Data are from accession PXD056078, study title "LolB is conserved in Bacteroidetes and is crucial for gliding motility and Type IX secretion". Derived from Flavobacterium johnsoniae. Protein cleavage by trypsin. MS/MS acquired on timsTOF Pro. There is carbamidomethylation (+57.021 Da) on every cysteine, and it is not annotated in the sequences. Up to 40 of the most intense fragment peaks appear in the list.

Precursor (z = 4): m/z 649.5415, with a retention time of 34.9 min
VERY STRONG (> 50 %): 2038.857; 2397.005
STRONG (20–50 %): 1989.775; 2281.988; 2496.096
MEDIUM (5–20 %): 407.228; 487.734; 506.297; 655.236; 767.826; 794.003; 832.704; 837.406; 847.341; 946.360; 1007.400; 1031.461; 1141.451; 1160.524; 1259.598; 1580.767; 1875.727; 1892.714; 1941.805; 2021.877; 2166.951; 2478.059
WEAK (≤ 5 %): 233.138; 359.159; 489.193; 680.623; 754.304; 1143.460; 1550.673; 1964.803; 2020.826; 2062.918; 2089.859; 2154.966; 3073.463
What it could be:
1. VVN[Deamidated]DKPDFECMVEGHTDDVPYK (0.60)
2. VVNDKPDFECMVEGHTDDVPYK picked at isotope +1 (0.25)
Source protein: Chemotaxis protein MotB (SAMN05444388_11065, A0A1M5SNU0)
Observed mass: 2594.137 Da
Fragment matches for the leading candidate:
- int N[Deamidated]DK, 359.159
- y(3), 407.228
- y(8)++, 487.734
- y(4), 506.297
- y(21)+++, 832.704
- y(7), 837.406
- y(10), 1160.524
- y(11), 1259.598
- y(13), 1550.673
- y(16), 1941.805
- y(17)-H2O, 2020.826
- y(17), 2038.857
- b(18), 2089.859
- y(18), 2166.951
- y(19), 2281.988
- y(20), 2397.005
- y(21)-H2O, 2478.059
- y(21), 2496.096